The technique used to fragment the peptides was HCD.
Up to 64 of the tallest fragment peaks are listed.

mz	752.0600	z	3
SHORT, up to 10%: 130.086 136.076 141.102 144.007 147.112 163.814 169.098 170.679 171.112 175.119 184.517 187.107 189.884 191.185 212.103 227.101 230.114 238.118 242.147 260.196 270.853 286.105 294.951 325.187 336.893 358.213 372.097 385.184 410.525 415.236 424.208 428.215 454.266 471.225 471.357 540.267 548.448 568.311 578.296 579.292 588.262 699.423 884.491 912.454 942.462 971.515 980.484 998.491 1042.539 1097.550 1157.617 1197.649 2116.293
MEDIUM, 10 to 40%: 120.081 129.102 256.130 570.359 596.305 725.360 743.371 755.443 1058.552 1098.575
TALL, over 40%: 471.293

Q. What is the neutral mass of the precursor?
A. Neutral mass = 3 × (m/z − 1.00728) = 2253.158 Da.

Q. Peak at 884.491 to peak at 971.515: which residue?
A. They sit 87.024 apart, and that matches serine (S) (residue mass 87.032).

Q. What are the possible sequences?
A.
1. PASPSGVFPASVVSSEGQVPNLK (confidence 99%)

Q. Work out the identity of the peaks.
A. 147.112 y1; 260.196 y2; 471.293 y4; 570.359 y5; 755.443 y7; 884.491 y8; 971.515 y9; 1058.552 y10; 1157.617 y11; 169.098 b2; 256.130 b3; 596.305 b7; 743.371 b8; 998.491 b11; 1097.550 b12; 129.102 y1-H2O; 130.086 y1-NH3; 454.266 y4-NH3; 238.118 b3-H2O; 578.296 b7-H2O; 725.360 b8-H2O; 980.484 b11-H2O; 141.102 a2; 568.311 a7; 187.107 int SV; 212.103 int PN; 325.187 int QVP; 415.236 int VFPA; 120.081 Imm-F

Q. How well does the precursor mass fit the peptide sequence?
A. The calculated value is m/z 752.0620, and the resulting error is -2.6 ppm.